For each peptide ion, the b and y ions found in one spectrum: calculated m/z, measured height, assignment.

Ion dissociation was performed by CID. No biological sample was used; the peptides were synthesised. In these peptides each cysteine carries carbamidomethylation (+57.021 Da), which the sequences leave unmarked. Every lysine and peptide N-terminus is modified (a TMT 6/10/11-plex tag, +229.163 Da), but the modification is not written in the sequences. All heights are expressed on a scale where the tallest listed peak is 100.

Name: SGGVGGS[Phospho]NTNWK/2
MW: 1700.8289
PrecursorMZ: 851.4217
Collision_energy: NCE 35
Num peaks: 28
317.2022 5 b1
374.2237 3 b2
376.2757 39 y1
431.2452 7 b3
529.7471 3 y6^2
530.3136 14 b4
558.2578 3 y7^2
562.3550 11 y2
586.7686 2 y8^2
587.3350 7 b5
636.3028 3 y9^2
644.3565 7 b6
664.8135 17 y10^2
676.3979 10 y3
693.3242 6 y11^2
777.4457 11 y4
811.3549 100 b7
891.4886 22 y5
925.3978 3 b8
1026.4454 3 b9
1058.4869 4 y6
1115.5084 4 y7
1140.4884 4 b10
1172.5299 8 y8
1271.5983 3 y9
1326.5677 9 b11
1328.6198 4 y10
1385.6412 3 y11

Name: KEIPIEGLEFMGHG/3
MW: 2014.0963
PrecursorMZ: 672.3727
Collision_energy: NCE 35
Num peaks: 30
213.0982 6 y2
270.1197 6 y3
294.2177 6 b1^2
358.7390 42 b2^2
401.1602 14 y4
415.2810 34 b3^2
463.8074 18 b4^2
488.7133 3 y9^2
520.3494 32 b5^2
548.2286 10 y5
584.8707 37 b6^2
587.4281 8 b1
593.7817 18 y11^2
613.3815 41 b7^2
650.3237 2 y12^2
716.4707 6 b2
734.4448 100 b9^2
790.3552 3 y7
807.9790 76 b10^2
829.5547 16 b3
847.3767 8 y8
873.4993 26 b11^2
902.0099 62 b12^2
926.6075 3 b4
976.4193 16 y9
1039.6915 3 b5
1089.5034 1 y10
1168.7341 5 b6
1186.5562 17 y11
1299.6401 1 y12

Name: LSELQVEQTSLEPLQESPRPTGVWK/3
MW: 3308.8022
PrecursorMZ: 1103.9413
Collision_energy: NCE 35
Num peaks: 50
343.2543 4 b1
376.2757 4 y1
430.2863 6 b2
458.7763 1 y6^2
536.8269 1 y7^2
559.3289 21 b3
562.3550 7 y2
585.3533 5 y8^2
628.8693 19 y9^2
661.4235 1 y3
672.4130 14 b4
693.3906 5 y10^2
718.4449 4 y4
757.4199 5 y11^2
800.4716 33 b5
813.9619 2 y12^2
819.4926 1 y5
862.4883 100 y13^2
899.5400 27 b6
916.5453 12 y6
927.0096 15 y14^2
983.5516 10 y15^2
1027.0676 19 y16^2
1028.5825 31 b7
1072.6465 6 y7
1077.5914 12 y17^2
1141.6207 15 y18^2
1156.6411 12 b8
1169.6992 6 y8
1197.6393 14 b19^2
1206.1421 29 y19^2
1255.6763 21 y20^2
1256.7313 12 y9
1257.6888 14 b9
1296.6896 1 b21^2
1319.7056 9 y21^2
1344.7208 4 b10
1374.7345 4 b23^2
1376.2476 16 y22^2
1385.7739 5 y10
1440.7689 6 y23^2
1457.8049 3 b11
1467.7742 5 b24^2
1484.2849 24 y24^2
1513.8324 2 y11
1586.8475 22 b12
1723.9692 20 y13
1853.0118 3 y14
1925.0428 1 b15
1966.0959 1 y15

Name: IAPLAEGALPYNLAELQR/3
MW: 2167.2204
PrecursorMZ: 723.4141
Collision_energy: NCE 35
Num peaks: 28
303.1775 7 y2
343.2543 5 b1
365.2163 1 y6^2
414.2914 10 b2
416.2616 12 y3
503.7694 4 y8^2
511.3441 3 b3
545.3042 29 y4
552.2958 81 y9^2
608.8379 14 y10^2
616.3413 12 y5
624.4282 18 b4
644.3564 7 y11^2
672.8671 7 y12^2
695.4653 100 b5
729.4254 3 y6
737.3884 1 y13^2
772.9070 5 y14^2
824.5079 5 b6
843.4683 8 y7
877.9754 4 y16^2
881.5294 5 b7
913.4940 5 y17^2
952.5665 27 b8
1006.5316 27 y8
1065.6505 41 b9
1103.5844 81 y9
1216.6685 5 y10

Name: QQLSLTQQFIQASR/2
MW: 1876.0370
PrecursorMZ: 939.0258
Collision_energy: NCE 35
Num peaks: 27
333.1881 7 y3
358.2288 36 b1
461.2467 16 y4
486.2874 62 b2
539.7856 1 y9^2
574.3307 14 y5
596.3276 2 y10^2
599.3714 50 b3
686.4034 97 b4
696.3857 2 y12^2
721.3992 26 y6
799.4875 44 b5
849.4577 27 y7
900.5352 32 b6
977.5163 27 y8
1028.5938 24 b7
1078.5640 69 y9
1156.6523 31 b8
1191.6481 40 y10
1278.6801 100 y11
1303.7208 30 b9
1391.7642 49 y12
1416.8048 28 b10
1519.8228 46 y13
1544.8634 10 b11
1615.9005 6 b12
1702.9325 10 b13

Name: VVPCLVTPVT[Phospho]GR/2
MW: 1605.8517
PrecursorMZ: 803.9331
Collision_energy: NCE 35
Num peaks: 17
232.1404 2 y2
329.2386 11 b1
428.3070 23 b2
512.2228 2 y4
541.7568 2 y9^2
590.2832 12 y10^2
609.2756 8 y5
685.3904 3 b4
710.3233 100 y6
897.5429 10 b6
922.4758 1 y8
998.5906 14 b7
1082.5063 10 y9
1179.5592 14 y10
1194.7118 3 b9
1278.6276 9 y11
1432.7473 3 b11

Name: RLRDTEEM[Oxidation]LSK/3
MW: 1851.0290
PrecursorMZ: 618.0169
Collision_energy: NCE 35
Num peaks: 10
328.2319 25 b3^2
376.2757 12 y1
386.2713 100 b1
463.3078 12 y2
500.7905 38 b6^2
565.3118 25 b7^2
576.3918 38 y3
723.4272 12 y4
733.8898 12 y10^2
1082.5601 38 y7

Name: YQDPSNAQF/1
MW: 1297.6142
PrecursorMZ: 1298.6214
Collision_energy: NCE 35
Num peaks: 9
393.2336 3 b1
521.2921 10 b2
636.3190 100 b3
663.3097 5 y6
820.4039 3 b5
906.3952 3 y8
934.4468 17 b6
1005.4839 21 b7
1133.5425 34 b8

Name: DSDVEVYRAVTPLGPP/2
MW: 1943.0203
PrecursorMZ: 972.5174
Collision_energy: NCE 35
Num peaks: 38
345.1971 17 b1
383.2289 3 y4
432.2292 6 b2
454.2716 6 y9^2
480.2816 8 y5
535.8033 4 y10^2
547.2561 40 b3
581.3293 8 y6
585.3375 3 y11^2
597.3036 5 b8^2
632.8222 6 b9^2
646.3245 19 b4
649.8588 12 y12^2
682.3564 4 b10^2
699.3930 8 y13^2
732.8802 10 b11^2
751.4349 3 y8
775.3671 27 b5
781.4066 16 b12^2
800.4225 22 y15^2
837.9487 74 b13^2
866.4594 100 b14^2
874.4355 22 b6
907.5359 21 y9
914.9858 95 b15^2
1037.4989 5 b7
1070.5994 9 y10
1169.6677 16 y11
1193.6000 5 b8
1264.6371 9 b9
1298.7103 12 y12
1363.7056 13 b10
1397.7787 32 y13
1464.7532 19 b11
1512.8057 6 y14
1599.8376 5 y15
1674.8900 3 b13
1731.9115 16 b14

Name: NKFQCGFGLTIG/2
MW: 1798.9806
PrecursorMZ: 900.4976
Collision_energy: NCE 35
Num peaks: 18
597.3287 8 b6^2
670.8629 23 b7^2
699.3737 36 b8^2
701.4710 5 b2
728.8947 1 y11^2
755.9156 82 b9^2
806.4395 100 b10^2
824.3971 1 y8
848.5394 11 b3
862.9816 38 b11^2
952.4557 1 y9
976.5980 6 b4
1136.6287 2 b5
1193.6501 3 b6
1340.7185 3 b7
1397.7400 2 b8
1456.7820 1 y11
1510.8241 2 b9